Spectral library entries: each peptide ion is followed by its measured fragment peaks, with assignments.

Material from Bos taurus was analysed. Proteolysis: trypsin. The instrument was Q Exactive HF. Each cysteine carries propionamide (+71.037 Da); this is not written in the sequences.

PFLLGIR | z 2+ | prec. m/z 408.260
58.131:0.03
62.796:0.03
70.066:1.00 (imm. P)
70.070:0.04
71.661:0.03
72.081:0.05
80.759:0.04
86.097:0.21 (imm. L/I)
99.486:0.03
117.739:0.03
120.081:0.17 (imm. F)
143.117:0.04
175.119:0.10 (y1)
217.134:0.52 (a2)
245.128:0.24 (b2)
303.577:0.10
311.574:0.04
345.224:0.10 (y3)
358.212:0.05 (b3)
383.122:0.03
388.768:0.03
458.309:0.26 (y4)
571.391:0.43 (y5)
715.882:0.04
718.461:0.21 (y6)
805.397:0.04
Chance of being right: 0.98

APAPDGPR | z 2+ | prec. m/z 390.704
56.050:0.08
60.045:0.09
60.056:0.08
70.066:0.60 (imm. P)
71.086:0.10
72.081:0.30
74.061:0.35
84.045:0.13
84.081:0.35
86.097:0.39
87.056:0.08
88.040:0.08 (imm. D)
100.076:0.06
101.071:0.07
102.055:0.08
110.072:0.13
112.087:0.05 (imm. R-NH3)
120.081:0.18
129.102:0.29
130.086:0.13
136.076:0.10
138.055:0.32
141.102:0.61 (a2)
143.117:0.13
147.077:0.05
147.113:0.34
149.024:0.25
155.082:0.12 (internal GP)
158.092:0.06 (y1-NH3)
159.076:0.06
167.034:0.10
169.097:1.00 (b2)
171.076:0.06
171.113:0.08
173.092:0.07
175.119:0.34 (y1)
187.144:0.09
202.053:0.07
212.952:0.07
212.974:0.12
217.081:0.06
217.137:0.05
218.150:0.08
219.080:0.08
223.108:0.05
234.145:0.07
240.135:0.15 (b3)
271.140:0.42 (y5²⁺)
276.163:0.07
320.183:0.07
329.193:0.39 (y3)
333.187:0.11
340.149:0.11
347.199:0.27
355.186:0.27 (y7²⁺)
358.191:0.11
373.174:0.07
444.221:0.06 (y4)
448.210:0.05
508.218:0.06
534.253:0.05
541.273:0.64 (y5)
561.302:0.27
612.306:0.29 (y6)
Chance of being right: 0.99

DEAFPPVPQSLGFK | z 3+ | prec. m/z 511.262
115.087:0.14
120.081:0.77 (imm. F)
126.091:0.60
129.065:0.14
129.102:0.27 (y1-H2O)
130.086:0.12 (y1-NH3)
136.075:0.70
147.112:0.22 (y1)
159.092:0.12
169.133:0.11
173.128:0.26
175.119:0.45
181.057:0.12
199.179:0.14
200.139:0.17
201.123:0.18
217.082:0.23 (a2)
228.135:0.18
235.106:0.15
245.075:0.20 (b2)
249.124:0.12
251.102:0.13
274.187:0.17
279.097:0.42
282.143:0.20
294.180:0.19 (y2)
303.561:0.37
316.113:0.24 (b3)
387.269:0.29
388.717:0.32 (y7²⁺)
392.182:0.25
463.185:0.16 (b4)
501.313:1.00
505.257:0.18 (prec-H2O³⁺)
535.300:0.21 (y10²⁺)
551.310:0.15 (y5)
552.248:0.13
560.236:0.22 (b5)
612.315:0.17
614.396:0.16
634.307:0.15
728.435:0.17
776.428:0.66 (y7)
867.414:0.16
938.008:0.13
Chance of being right: 0.99

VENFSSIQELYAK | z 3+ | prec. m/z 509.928
110.071:0.21
120.081:0.83 (imm. F)
129.102:0.52 (y1-H2O)
130.086:0.28 (y1-NH3)
136.076:0.84 (imm. Y)
147.113:0.58 (y1)
157.133:0.11
159.113:0.13
171.113:0.10
173.128:0.21
175.119:0.23
187.108:0.10
197.129:0.15
199.108:0.12
199.181:0.13
200.138:0.12 (y2-H2O)
201.124:0.38 (a2)
212.103:0.30
212.970:0.21
215.138:0.11
217.097:0.12 (internal FS-H2O)
218.150:0.59 (y2)
229.118:0.40 (b2)
234.122:0.34 (internal NF-CO)
235.107:0.30 (internal FS)
241.081:0.10
242.150:0.11 (internal IQ)
244.093:0.16 (internal EN)
258.108:0.16 (internal QE)
262.118:0.27 (internal NF)
280.131:0.14
295.140:0.10
298.177:0.12
311.173:0.10
323.154:0.11
331.140:0.11
343.160:0.42 (b3)
353.182:0.10 (internal IQE-H2O)
354.167:0.19
367.200:0.31 (y6-H2O²⁺)
371.192:0.22 (internal IQE)
373.150:0.14
381.214:0.61 (y3)
402.245:0.12
406.196:0.11 (internal ELY)
410.202:0.10
450.210:0.11
462.236:0.15 (a4)
481.277:0.12
490.228:0.24 (b4)
494.296:0.42 (y4)
517.230:0.19
559.257:0.11 (b5-H2O)
605.324:0.13 (y5-H2O)
623.337:0.63 (y5)
628.272:0.12
629.260:0.18
646.284:0.24 (b6-H2O)
664.297:0.10 (b6)
733.384:0.25 (y6-H2O)
734.371:0.91 (y6-NH3)
751.399:1.00 (y6)
864.480:0.10 (y7)
1038.547:0.10 (y9)
Chance of being right: 0.99

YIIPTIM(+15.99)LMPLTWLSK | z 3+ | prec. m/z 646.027
136.076:0.26 (imm. Y)
147.114:0.10 (y1)
171.149:0.17
183.149:0.10 (internal IP-CO)
187.145:0.18
201.123:0.13 (internal LS)
211.145:0.11 (internal IP)
234.147:0.10 (y2)
249.160:0.45 (a2)
256.167:0.09
277.155:0.35 (b2)
288.160:0.11
294.183:0.15 (internal IPT-H2O)
303.575:0.14
312.193:0.13 (internal IPT)
341.242:0.14
347.227:0.16 (y3)
390.236:0.10 (b3)
422.749:0.15 (y7²⁺)
424.732:0.14
458.304:0.09
459.230:0.18 (internal PTIM(+15.99))
498.273:0.20 (internal PLTW)
533.308:0.14 (y4)
572.309:0.18 (internal PTIM(+15.99)L)
602.370:0.09
634.353:0.24 (y5)
701.432:0.13 (b6)
735.380:0.13
844.489:1.00 (y7)
848.464:0.26 (b7)
937.748:0.13
962.547:0.10
975.532:0.12 (y8)
Chance of being right: 0.98